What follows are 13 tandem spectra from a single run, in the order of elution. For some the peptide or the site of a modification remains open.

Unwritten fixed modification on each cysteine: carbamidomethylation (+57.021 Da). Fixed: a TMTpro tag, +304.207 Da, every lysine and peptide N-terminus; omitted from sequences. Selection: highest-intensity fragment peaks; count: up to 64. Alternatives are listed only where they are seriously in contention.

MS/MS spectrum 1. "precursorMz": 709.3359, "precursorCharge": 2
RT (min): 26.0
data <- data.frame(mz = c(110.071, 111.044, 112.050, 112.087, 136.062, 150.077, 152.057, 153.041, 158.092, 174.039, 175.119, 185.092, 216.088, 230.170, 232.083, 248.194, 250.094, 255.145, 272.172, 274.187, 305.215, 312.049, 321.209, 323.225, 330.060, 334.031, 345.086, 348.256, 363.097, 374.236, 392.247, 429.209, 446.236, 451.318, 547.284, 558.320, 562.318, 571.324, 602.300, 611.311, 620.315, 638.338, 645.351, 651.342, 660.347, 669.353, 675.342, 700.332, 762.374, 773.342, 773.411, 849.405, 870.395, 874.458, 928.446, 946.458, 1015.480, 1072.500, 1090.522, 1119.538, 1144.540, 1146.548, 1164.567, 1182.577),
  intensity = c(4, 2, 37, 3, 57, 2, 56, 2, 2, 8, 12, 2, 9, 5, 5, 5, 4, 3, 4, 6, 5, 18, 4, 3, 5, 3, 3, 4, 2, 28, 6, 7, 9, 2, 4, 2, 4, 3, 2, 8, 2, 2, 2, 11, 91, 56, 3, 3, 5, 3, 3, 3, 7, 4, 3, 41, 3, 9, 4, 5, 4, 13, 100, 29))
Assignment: S[Phospho]PSSQTPSSR, probability 99%
Mods: phosphorylation on S1
Calculated mass: 1416.6571 Da
Taxon: Mus musculus
Residues whose order the peaks leave open: P7-S9
Peak assignments:
112.087	Imm-R-NH3
158.092	y1-NH3
175.119	y1
305.215	intact tag
429.209	y4-NH3
446.236	y4
547.284	y5
558.320	b3-H3PO4
645.351	b4-H3PO4
660.347	precursor-H3PO4++
675.342	y6
700.332	precursor-H2O++
762.374	y7
773.411	b5-H3PO4
849.405	y8
874.458	b6-H3PO4
928.446	y9-H2O
946.458	y9

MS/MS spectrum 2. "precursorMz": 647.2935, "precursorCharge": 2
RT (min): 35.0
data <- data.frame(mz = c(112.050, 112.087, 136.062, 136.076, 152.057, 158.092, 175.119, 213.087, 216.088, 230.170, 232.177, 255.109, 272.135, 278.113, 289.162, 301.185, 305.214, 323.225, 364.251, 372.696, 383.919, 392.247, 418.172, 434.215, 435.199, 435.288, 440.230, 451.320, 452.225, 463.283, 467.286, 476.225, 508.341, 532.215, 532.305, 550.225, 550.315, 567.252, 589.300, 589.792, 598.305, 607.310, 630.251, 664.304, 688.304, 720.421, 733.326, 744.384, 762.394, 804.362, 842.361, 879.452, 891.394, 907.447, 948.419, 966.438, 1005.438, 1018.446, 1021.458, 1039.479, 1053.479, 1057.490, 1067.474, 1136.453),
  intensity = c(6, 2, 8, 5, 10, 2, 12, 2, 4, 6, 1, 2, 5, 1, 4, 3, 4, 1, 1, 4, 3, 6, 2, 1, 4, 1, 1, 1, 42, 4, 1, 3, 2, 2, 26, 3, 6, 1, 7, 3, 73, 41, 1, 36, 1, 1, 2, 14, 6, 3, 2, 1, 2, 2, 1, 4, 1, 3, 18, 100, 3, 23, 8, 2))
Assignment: SAS[Phospho]PDYNR, probability 99%
Mods: phosphorylation on S3
Calculated mass: 1292.5723 Da
Taxon: Mus musculus
Residues whose order the peaks leave open: none
Peak assignments:
112.087	Imm-R-NH3
136.076	Imm-Y
158.092	y1-NH3
175.119	y1
213.087	int PD
272.135	y2-NH3
278.113	int YN
289.162	y2
305.214	intact tag
364.251	a1
392.247	b1
434.215	y3-H2O
435.199	y3-NH3
435.288	a2
452.225	y3
463.283	b2
532.305	b3-H3PO4
550.225	y4-NH3
567.252	y4
598.305	precursor-H3PO4++
664.304	y5
733.326	y6-H3PO4
744.384	b5-H3PO4
804.362	y7-H3PO4
842.361	b5
907.447	b6-H3PO4

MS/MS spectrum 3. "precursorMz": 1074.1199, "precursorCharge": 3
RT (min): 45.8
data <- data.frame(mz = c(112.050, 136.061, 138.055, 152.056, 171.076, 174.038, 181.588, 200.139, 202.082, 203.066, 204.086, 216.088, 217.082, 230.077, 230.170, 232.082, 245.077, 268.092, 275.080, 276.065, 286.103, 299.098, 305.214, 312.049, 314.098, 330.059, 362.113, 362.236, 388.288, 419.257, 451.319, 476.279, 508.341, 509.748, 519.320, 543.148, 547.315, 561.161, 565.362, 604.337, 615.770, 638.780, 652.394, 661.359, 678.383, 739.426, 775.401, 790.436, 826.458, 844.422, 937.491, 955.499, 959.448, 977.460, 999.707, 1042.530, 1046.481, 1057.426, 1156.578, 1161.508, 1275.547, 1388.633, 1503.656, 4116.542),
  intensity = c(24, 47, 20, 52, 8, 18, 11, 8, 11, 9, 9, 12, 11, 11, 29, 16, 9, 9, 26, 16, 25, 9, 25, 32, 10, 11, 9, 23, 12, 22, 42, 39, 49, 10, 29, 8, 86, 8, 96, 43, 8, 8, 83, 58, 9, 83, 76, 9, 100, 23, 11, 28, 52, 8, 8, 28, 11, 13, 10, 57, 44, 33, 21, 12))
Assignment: GGGAGGNS[Phospho]DSDNIDSTDCNSESSSGGK, probability 80% / GGGAGGNSDS[Phospho]DNIDSTDCNSESSSGGK, probability 20%
The site of the modification is ambiguous.
Taxon: Mus musculus
Peak assignments, assuming the first:
202.082	int NS
203.066	int DS
217.082	int TD
230.077	int DN
275.080	int CN
276.065	int DC
305.214	intact tag
362.113	int CNS
362.236	b1
419.257	b2
451.319	y1
476.279	b3
508.341	y2
519.320	a4
547.315	b4
565.362	y3
604.337	b5
652.394	y4
661.359	b6
739.426	y5
775.401	b7
826.458	y6
844.422	b8-H3PO4
937.491	y7-H2O
955.499	y7
959.448	b9-H3PO4
1042.530	y8
1046.481	b10-H3PO4
1057.426	b9
1156.578	y9
1161.508	b11-H3PO4
1275.547	b12-H3PO4
1388.633	b13-H3PO4
1503.656	b14-H3PO4

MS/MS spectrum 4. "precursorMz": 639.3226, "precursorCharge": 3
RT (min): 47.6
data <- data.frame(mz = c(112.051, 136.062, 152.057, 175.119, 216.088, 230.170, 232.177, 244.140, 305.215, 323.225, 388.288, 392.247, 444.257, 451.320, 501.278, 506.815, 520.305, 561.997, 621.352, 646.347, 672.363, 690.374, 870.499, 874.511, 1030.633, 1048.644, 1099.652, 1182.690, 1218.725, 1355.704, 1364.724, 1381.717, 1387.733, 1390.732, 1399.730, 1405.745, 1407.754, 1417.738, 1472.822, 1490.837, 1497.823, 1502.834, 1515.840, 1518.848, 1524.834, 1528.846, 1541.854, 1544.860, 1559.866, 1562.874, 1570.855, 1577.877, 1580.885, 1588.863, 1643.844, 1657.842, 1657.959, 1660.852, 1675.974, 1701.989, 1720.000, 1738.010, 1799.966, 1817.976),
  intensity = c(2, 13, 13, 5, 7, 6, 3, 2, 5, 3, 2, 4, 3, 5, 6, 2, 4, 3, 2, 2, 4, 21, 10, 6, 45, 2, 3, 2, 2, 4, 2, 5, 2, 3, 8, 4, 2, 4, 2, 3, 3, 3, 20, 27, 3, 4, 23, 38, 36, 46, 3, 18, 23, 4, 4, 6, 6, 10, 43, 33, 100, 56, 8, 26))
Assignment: SQTS[Phospho]PKGSLS[Phospho]R, probability 80% / SQTS[Phospho]PKGS[Phospho]LSR, probability 10%
The site of the modification is ambiguous.
Taxon: Mus musculus
Peak assignments, assuming the first:
175.119	y1
244.140	y2-H3PO4
305.215	intact tag
392.247	b1
444.257	y4-H3PO4
501.278	y5-H3PO4
520.305	b2
621.352	b3
690.374	b4-H3PO4
1030.633	y7-H3PO4
1643.844	b10-H3PO4

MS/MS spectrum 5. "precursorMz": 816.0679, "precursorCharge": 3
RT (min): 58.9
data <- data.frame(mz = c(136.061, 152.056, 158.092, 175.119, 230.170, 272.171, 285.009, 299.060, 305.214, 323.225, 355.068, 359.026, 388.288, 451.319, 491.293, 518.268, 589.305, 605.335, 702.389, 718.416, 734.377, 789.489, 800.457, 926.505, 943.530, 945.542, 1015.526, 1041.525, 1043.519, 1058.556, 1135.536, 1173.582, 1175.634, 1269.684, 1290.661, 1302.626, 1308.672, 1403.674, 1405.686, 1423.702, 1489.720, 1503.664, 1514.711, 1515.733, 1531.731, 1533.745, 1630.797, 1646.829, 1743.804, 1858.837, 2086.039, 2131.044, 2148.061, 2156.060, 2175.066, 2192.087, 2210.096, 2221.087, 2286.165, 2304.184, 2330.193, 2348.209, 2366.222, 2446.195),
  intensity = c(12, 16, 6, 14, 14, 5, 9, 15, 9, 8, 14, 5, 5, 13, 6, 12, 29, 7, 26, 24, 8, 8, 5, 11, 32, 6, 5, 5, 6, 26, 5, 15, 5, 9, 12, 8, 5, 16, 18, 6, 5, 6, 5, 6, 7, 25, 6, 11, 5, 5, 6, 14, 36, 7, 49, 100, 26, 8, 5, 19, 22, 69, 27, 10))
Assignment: SRTS[Phospho]VQTEDDQLIAGQSAR, probability 45% / S[Phospho]RTSVQTEDDQLIAGQSAR, probability 35% / SRT[Phospho]SVQTEDDQLIAGQSAR, probability 15%
The site of the modification is ambiguous.
Peak assignments, assuming the first:
158.092	y1-NH3
175.119	y1
305.214	intact tag
518.268	y5
589.305	y6
702.389	y7
718.416	b4-H3PO4
926.505	y9-NH3
943.530	y9
945.542	b6-H3PO4
1015.526	a6
1041.525	y10-NH3
1043.519	b6
1058.556	y10
1173.582	y11
1175.634	b8-H3PO4
1290.661	b9-H3PO4
1302.626	y12
1403.674	y13
1405.686	b10-H3PO4
1503.664	b10
1514.711	y14-NH3
1531.731	y14
1533.745	b11-H3PO4
1630.797	y15
1646.829	b12-H3PO4
2446.195	precursor

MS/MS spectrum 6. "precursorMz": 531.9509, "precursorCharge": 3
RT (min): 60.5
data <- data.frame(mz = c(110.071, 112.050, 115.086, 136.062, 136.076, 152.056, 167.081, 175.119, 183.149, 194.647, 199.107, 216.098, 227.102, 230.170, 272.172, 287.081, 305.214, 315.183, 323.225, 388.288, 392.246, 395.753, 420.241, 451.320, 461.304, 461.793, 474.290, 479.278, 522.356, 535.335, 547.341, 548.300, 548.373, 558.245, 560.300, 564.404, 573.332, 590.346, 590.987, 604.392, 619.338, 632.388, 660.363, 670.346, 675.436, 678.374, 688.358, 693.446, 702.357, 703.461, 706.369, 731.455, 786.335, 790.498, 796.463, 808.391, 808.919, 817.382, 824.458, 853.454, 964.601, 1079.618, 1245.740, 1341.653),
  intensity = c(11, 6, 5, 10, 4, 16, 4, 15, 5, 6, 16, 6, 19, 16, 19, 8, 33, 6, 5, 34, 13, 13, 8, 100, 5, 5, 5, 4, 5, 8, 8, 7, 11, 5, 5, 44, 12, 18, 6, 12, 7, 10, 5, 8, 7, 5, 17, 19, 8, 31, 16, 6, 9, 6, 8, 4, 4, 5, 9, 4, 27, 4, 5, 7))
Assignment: SSS[Phospho]ASPELK, probability 80% / SSSAS[Phospho]PELK, probability 15%
The site of the modification is ambiguous.
Taxon: Mus musculus
Peak assignments, assuming the first:
305.214	intact tag
392.246	b1
395.753	y4++
451.320	y1
479.278	b2
548.300	b3-H3PO4
564.404	y2
619.338	b4-H3PO4
675.436	y3-H2O
693.446	y3
706.369	b5-H3PO4
786.335	b5-H2O
790.498	y4

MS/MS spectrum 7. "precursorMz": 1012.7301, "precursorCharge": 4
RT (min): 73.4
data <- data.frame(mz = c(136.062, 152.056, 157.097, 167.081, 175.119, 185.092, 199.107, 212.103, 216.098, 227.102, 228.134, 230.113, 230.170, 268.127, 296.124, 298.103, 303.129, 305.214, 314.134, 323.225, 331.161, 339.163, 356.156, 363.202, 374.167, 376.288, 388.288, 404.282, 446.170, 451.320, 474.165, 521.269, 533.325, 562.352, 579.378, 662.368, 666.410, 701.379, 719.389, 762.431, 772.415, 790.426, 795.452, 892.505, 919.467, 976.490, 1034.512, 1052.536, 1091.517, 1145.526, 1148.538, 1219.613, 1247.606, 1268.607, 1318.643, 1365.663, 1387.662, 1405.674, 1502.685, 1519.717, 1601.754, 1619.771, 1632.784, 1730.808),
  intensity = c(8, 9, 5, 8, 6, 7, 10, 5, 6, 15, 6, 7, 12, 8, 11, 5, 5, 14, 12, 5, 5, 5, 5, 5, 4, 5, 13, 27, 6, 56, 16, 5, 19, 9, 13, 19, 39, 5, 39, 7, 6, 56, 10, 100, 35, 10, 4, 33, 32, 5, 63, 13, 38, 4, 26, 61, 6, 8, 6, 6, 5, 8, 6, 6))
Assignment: VEEGAEGDGVASNTQVQASALS[Phospho]PTPSECPESQK, probability 65% / VEEGAEGDGVASNTQVQASALSPT[Phospho]PSECPESQK, probability 20% / VEEGAEGDGVASNTQVQAS[Phospho]ALSPTPSECPESQK, probability 5% / VEEGAEGDGVASNT[Phospho]QVQASALSPTPSECPESQK, probability 5%
The site of the modification is ambiguous.
Taxon: Mus musculus
Peak assignments, assuming the first:
157.097	int GV
167.081	int PS-H2O
185.092	int PS
199.107	int PT
212.103	int TQ-H2O
216.098	int NT
227.102	int PE
228.134	int QV
230.113	int TQ
296.124	int PSE-H2O
303.129	int SNT
305.214	intact tag
314.134	int PSE
374.167	int ASNT
376.288	a1
404.282	b1
451.320	y1
474.165	int PSEC
533.325	b2
562.352	y2-NH3
579.378	y2
662.368	b3
666.410	y3
701.379	b4-H2O
719.389	b4
762.431	a5
772.415	b5-H2O
790.426	b5
795.452	y4
892.505	y5
919.467	b6
976.490	b7
1052.536	y6
1091.517	b8
1148.538	b9
1219.613	a10
1247.606	b10
1268.607	y8
1318.643	b11
1365.663	y9
1387.662	b12-H2O
1405.674	b12
1502.685	b13-NH3
1519.717	b13
1632.784	y12-H3PO4
1730.808	b15-H2O

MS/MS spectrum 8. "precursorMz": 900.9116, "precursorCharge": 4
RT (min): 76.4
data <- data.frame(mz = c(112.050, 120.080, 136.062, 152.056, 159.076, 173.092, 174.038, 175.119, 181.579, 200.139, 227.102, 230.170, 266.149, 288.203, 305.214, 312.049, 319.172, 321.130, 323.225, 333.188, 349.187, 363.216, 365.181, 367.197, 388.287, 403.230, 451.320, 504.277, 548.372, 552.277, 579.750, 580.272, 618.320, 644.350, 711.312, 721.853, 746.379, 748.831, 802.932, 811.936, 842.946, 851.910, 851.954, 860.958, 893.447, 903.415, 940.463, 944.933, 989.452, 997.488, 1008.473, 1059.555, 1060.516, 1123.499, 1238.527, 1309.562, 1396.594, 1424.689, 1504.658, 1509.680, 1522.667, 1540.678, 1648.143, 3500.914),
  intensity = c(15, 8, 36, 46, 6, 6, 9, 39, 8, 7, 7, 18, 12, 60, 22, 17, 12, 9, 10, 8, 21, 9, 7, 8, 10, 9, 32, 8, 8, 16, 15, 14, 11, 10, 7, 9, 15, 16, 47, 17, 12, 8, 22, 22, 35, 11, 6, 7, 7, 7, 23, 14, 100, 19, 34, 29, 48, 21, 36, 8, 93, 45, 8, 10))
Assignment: CDGS[Phospho]PRTPPSTPPATANLSADDDFQNTDLR, probability 85% / CDGSPRT[Phospho]PPSTPPATANLSADDDFQNTDLR, probability 15%
The site of the modification is ambiguous.
Mods: phosphorylation on S4
Calculated mass: 3599.6160 Da
Taxon: Mus musculus
Residues whose order the peaks leave open: C1-D2, G3-T7, P8-T11, P12-A14, T15-A16
Peak assignments, assuming the first:
120.080	Imm-F
159.076	int SA
173.092	int AT
175.119	y1
266.149	int PPA
288.203	y2
305.214	intact tag
365.181	y6-NH3++
367.197	int TPPA
403.230	y3
504.277	y4
552.277	a2
579.750	b7++
580.272	b2
618.320	y5
711.312	b10-H2O++
721.853	b11-H3PO4++
746.379	y6
893.447	y7
903.415	b14++
940.463	b16-H3PO4++
944.933	b15-H2O++
989.452	b16++
997.488	b17-H3PO4++
1008.473	y8
1060.516	b7-H3PO4
1123.499	y9
1238.527	y10
1309.562	y11
1396.594	y12
1509.680	y13
1522.667	b11-H2O
1540.678	b11

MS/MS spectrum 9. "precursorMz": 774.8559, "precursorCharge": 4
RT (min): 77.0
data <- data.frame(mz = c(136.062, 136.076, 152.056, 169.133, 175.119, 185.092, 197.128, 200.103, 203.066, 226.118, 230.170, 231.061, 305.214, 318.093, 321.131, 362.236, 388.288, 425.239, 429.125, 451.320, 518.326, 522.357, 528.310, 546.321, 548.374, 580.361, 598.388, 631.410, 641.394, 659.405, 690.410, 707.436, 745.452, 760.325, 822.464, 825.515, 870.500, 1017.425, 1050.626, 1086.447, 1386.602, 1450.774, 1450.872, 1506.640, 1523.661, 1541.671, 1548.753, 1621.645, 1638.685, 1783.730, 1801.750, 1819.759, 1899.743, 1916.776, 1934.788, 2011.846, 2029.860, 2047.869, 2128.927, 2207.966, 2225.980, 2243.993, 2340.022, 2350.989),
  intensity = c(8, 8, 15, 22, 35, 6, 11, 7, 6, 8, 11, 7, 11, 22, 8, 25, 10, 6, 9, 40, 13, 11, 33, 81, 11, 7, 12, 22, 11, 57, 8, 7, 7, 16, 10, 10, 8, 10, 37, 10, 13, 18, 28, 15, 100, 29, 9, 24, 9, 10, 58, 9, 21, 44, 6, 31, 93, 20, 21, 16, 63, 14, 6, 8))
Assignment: GPSLNPVLDYDHGSRS[Phospho]QESGYYDR, probability 75% / GPSLNPVLDYDHGS[Phospho]RSQESGYYDR, probability 25%
The site of the modification is ambiguous.
Peak assignments, assuming the first:
136.076	Imm-Y
169.133	int PV-CO
175.119	y1
185.092	int PS
197.128	int PV
305.214	intact tag
362.236	b1
425.239	int PVLD
518.326	a3
528.310	b3-H2O
546.321	b3
631.410	a4
641.394	b4-H2O
659.405	b4
760.325	y6
870.500	b6
1017.425	y8
1086.447	y9-H3PO4
1386.602	y12-H3PO4
1523.661	y13-H3PO4
1621.645	y13
1638.685	y14-H3PO4
1801.750	y15-H3PO4
1899.743	y15
1916.776	y16-H3PO4
2029.860	y17-H3PO4
2128.927	y18-H3PO4
2225.980	y19-H3PO4
2340.022	y20-H3PO4

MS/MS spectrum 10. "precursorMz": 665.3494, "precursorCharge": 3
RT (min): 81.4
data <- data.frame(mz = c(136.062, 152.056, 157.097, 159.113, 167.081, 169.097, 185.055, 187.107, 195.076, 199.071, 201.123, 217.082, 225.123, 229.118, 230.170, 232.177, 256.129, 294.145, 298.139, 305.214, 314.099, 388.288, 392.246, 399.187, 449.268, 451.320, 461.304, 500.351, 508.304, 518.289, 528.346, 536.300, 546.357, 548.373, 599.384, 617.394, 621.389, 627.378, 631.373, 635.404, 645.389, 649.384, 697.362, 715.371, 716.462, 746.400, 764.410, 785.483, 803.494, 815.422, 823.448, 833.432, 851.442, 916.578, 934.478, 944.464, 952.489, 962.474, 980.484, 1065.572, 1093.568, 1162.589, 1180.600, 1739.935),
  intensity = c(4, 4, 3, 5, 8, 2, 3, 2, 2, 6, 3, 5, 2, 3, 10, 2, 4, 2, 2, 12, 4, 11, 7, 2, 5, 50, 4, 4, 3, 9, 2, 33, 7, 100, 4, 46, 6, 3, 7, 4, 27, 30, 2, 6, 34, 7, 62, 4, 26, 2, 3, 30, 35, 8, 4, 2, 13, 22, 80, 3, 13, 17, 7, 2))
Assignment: SGSLDSELSVS[Phospho]PK, probability 99%
Mods: phosphorylation on S11
Calculated mass: 1993.0266 Da
Taxon: Mus musculus
Residues whose order the peaks leave open: none
Peak assignments:
159.113	int SV-CO
169.097	int SV-H2O
187.107	int SV
199.071	int SE-H2O
201.123	int SL
217.082	int SE
229.118	int LD
305.214	intact tag
392.246	b1
449.268	b2
451.320	y1
508.304	a3
518.289	b3-H2O
536.300	b3
548.373	y2
617.394	y3-H3PO4
621.389	a4
631.373	b4-H2O
649.384	b4
697.362	y3-H2O
715.371	y3
716.462	y4-H3PO4
746.400	b5-H2O
764.410	b5
803.494	y5-H3PO4
823.448	a6
833.432	b6-H2O
851.442	b6
916.578	y6-H3PO4
952.489	a7
962.474	b7-H2O
980.484	b7
1065.572	a8
1093.568	b8
1162.589	b9-H2O
1180.600	b9

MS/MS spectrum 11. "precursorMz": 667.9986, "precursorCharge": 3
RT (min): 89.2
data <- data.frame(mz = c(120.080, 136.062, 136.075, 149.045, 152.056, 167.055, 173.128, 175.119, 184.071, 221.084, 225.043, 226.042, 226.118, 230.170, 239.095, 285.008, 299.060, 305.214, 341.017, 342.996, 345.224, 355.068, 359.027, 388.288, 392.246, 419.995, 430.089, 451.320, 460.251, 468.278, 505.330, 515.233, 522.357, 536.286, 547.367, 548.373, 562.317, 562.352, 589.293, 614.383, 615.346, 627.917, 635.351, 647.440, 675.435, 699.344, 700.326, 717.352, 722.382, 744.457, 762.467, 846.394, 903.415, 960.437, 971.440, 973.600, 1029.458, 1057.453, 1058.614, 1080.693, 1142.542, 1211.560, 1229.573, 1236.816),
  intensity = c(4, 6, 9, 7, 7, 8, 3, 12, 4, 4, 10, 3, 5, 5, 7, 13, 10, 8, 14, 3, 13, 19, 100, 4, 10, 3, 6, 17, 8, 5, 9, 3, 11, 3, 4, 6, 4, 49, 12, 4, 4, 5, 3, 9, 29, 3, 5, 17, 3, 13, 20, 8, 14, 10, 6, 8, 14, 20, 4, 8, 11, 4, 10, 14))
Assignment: SLGLSLS[Phospho]GGEQEDAVR, probability 99%
Mods: phosphorylation on S7
Calculated mass: 2000.9741 Da
Taxon: Mus musculus
Residues whose order the peaks leave open: L6-S7, A14-V15
Peak assignments:
175.119	y1
305.214	intact tag
345.224	y3
392.246	b1
460.251	y4
505.330	b2
515.233	y10-H3PO4++
562.352	b3
589.293	y5
647.440	a4
675.435	b4
699.344	y6-H2O
700.326	y6-NH3
717.352	y6
744.457	b5-H2O
762.467	b5
846.394	y7
903.415	y8
960.437	y9
1029.458	y10-H3PO4
1058.614	b9-H3PO4
1142.542	y11-H3PO4
1229.573	y12-H3PO4

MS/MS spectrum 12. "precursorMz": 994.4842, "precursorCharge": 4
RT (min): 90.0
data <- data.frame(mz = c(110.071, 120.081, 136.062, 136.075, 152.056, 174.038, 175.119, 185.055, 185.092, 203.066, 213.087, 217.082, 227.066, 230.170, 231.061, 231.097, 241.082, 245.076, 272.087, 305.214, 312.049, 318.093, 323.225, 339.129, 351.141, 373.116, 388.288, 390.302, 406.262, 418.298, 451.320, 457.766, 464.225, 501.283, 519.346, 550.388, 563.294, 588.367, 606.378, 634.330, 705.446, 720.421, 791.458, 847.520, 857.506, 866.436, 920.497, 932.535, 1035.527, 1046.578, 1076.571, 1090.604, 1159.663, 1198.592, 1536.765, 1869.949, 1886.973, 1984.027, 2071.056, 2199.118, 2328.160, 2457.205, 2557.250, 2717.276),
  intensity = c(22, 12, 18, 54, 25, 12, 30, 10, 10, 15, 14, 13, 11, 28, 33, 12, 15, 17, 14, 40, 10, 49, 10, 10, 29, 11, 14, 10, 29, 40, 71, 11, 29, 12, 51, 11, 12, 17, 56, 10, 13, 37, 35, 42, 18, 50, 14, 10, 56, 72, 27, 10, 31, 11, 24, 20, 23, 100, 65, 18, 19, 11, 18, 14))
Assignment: ITSVS[Phospho]TGNLCTEEQSPPPRPEAYPIPTQTYTR, probability 80% / ITSVST[Phospho]GNLCTEEQSPPPRPEAYPIPTQTYTR, probability 15%
The site of the modification is ambiguous.
Taxon: Mus musculus
Peak assignments, assuming the first:
136.075	Imm-Y
175.119	y1
185.092	int SP
213.087	int TE-H2O
231.097	int TE
305.214	intact tag
390.302	a1
418.298	b1
519.346	b2
588.367	b3-H2O
606.378	b3
705.446	b4
866.436	y7
932.535	b7-H3PO4
1046.578	b8-H3PO4
1076.571	y9
1159.663	b9-H3PO4
1536.765	y13
1869.949	y16-NH3
1886.973	y16
1984.027	y17
2071.056	y18
2199.118	y19
2328.160	y20
2457.205	y21

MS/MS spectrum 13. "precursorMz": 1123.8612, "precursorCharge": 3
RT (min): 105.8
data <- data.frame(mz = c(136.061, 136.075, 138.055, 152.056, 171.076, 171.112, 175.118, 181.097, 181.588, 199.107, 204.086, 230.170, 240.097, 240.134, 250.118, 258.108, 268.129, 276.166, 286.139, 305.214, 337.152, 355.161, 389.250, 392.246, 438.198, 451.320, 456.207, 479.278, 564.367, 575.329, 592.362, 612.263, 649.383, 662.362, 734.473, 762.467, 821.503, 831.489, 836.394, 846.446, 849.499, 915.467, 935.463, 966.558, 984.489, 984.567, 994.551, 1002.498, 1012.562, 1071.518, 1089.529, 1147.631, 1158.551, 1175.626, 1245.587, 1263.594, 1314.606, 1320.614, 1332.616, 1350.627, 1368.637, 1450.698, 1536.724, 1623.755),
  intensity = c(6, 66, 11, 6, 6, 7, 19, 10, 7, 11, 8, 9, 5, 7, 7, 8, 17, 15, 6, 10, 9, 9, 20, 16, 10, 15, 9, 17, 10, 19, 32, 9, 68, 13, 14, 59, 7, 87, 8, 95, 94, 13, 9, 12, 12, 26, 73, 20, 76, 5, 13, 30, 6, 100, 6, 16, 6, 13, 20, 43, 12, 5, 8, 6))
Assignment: SSLGLSYYPTSSTSSVSSSSSS[Phospho]PSSWLTR, probability 98%
Mods: phosphorylation on S22
Calculated mass: 3368.5622 Da
Taxon: Mus musculus
Residues whose order the peaks leave open: P9-S22, P23-S24
Peak assignments:
136.075	Imm-Y
171.112	int LG
175.118	y1
181.097	int PT-H2O
199.107	int PT
268.129	int PTS-H2O
276.166	y2
286.139	int PTS
305.214	intact tag
389.250	y3
392.246	b1
479.278	b2
564.367	a3
575.329	y4
592.362	b3
649.383	b4
662.362	y5
734.473	a5
762.467	b5
821.503	a6
831.489	b6-H2O
846.446	y7
849.499	b6
915.467	y8-H3PO4
984.567	a7
994.551	b7-H2O
1002.498	y9-H3PO4
1012.562	b7
1089.529	y10-H3PO4
1147.631	a8
1175.626	b8
1263.594	y12-H3PO4
1350.627	y13-H3PO4
1536.724	y15-H3PO4
1623.755	y16-H3PO4

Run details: In terms of species, the sample is from Mus musculus. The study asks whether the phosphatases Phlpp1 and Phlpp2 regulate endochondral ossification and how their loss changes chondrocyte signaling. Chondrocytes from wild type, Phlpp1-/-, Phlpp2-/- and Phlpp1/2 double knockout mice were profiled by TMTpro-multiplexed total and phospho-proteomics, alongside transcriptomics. The proteins underwent trypsin digestion. MS used: Orbitrap Fusion Lumos.